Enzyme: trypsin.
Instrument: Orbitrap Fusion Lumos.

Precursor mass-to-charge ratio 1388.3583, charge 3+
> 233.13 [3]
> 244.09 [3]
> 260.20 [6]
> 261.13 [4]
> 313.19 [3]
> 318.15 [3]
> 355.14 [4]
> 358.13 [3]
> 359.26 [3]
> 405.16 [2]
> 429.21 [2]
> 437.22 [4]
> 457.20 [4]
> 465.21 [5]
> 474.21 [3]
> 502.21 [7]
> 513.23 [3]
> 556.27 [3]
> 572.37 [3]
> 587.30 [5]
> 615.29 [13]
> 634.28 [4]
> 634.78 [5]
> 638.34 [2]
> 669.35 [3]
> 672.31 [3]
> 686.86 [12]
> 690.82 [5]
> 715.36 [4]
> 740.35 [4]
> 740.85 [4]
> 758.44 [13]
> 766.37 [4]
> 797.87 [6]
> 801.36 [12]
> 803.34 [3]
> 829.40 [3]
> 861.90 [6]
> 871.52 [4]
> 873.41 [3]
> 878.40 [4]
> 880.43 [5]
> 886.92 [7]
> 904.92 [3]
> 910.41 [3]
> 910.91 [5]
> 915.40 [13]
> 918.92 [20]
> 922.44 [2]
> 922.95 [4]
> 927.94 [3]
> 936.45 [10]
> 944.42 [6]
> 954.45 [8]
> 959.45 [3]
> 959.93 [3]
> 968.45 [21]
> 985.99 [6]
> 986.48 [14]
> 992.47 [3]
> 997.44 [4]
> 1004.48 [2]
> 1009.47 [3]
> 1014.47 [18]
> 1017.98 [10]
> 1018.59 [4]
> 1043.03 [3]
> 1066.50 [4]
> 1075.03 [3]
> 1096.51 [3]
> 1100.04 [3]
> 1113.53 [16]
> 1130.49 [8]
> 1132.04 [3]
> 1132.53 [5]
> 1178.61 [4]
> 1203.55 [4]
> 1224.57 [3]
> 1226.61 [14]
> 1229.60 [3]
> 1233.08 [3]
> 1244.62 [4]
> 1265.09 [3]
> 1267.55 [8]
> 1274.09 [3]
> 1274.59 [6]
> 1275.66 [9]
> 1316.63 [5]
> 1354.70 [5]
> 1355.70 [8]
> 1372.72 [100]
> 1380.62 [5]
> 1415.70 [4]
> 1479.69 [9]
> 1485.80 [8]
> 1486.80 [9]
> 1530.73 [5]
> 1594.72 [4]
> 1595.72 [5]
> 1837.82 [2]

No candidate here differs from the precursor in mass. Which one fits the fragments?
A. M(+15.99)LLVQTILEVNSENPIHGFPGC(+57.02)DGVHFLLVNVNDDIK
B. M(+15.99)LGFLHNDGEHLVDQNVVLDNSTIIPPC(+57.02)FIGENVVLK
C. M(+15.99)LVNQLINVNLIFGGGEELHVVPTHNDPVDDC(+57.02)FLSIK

The answer is B. Matched b and y ions stand at 3 for A, 32 for B and 2 for C.

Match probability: 99%
Labelled peaks: a2 = 233.13, internal DQ = 244.09, y2 = 260.20, b2 = 261.13, internal NVV = 313.19, b3 = 318.15, internal PPC(+57.02) = 355.14, internal DQN = 358.13, y3 = 359.26, internal PC(+57.02)F = 405.16, a4 = 437.22, internal VDQN = 457.20, b4 = 465.21, internal PPC(+57.02)F = 502.21, y5 = 572.37, internal PPC(+57.02)FI = 615.29, b11++ = 634.28, b11++ isotope = 634.78, y11++ = 638.34, internal PPC(+57.02)FIG = 672.31, y12++ = 686.86, b12++ = 690.82, b6 = 715.36, b13++ = 740.35, b13++ isotope = 740.85, y7 = 758.44, b14++ = 797.87, b7 = 829.40, b15++ = 861.90, y8 = 871.52, b8-CH4SO = 880.43, b16-NH3++ = 910.41, b16-NH3++ isotope = 910.91, b16++ = 918.92, b8 = 944.42, b17-H2O++ = 959.45, b17-NH3++ = 959.93, b17++ = 968.45, b18-NH3++ = 1009.47, b18++ = 1017.98, y9 = 1018.59, b10-CH4SO = 1066.50, b10 = 1130.49, b20++ = 1132.04, b20++ isotope = 1132.53, y10 = 1178.61, b11-CH4SO = 1203.55, b11 = 1267.55, b23-H2O++ = 1274.09, b23-NH3++ = 1274.59, y11 = 1275.66, b12-CH4SO = 1316.63, y12-H2O = 1354.70, y12-NH3 = 1355.70, y12 = 1372.72, b12 = 1380.62, b13-CH4SO = 1415.70, b13 = 1479.69, y13 = 1485.80, y13 isotope = 1486.80, b14-CH4SO = 1530.73, b14 = 1594.72, b14 isotope = 1595.72